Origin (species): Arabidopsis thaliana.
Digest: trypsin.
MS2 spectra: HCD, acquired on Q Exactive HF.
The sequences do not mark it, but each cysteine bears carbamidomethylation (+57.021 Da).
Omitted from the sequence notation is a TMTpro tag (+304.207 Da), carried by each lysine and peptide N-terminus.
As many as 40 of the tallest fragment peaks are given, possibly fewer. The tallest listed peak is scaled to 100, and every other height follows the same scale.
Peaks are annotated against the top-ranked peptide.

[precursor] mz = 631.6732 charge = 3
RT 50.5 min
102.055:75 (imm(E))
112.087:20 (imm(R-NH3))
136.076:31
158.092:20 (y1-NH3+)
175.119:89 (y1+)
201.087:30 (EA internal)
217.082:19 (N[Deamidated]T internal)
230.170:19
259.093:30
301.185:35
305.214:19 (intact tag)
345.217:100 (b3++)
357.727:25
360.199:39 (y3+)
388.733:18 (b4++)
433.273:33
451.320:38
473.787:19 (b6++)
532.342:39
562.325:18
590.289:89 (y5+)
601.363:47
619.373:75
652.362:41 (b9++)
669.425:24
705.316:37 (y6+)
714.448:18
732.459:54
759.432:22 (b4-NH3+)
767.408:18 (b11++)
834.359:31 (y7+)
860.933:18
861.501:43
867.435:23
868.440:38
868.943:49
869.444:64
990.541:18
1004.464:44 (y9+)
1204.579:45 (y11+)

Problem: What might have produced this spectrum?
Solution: RLDSIGLEN[Deamidated]TEANR (prob. 99%)

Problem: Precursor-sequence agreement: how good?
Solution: Referenced to the computed m/z of 631.6714, the error is +2.8 ppm.

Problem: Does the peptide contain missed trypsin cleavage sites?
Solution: 1 in total, after R1.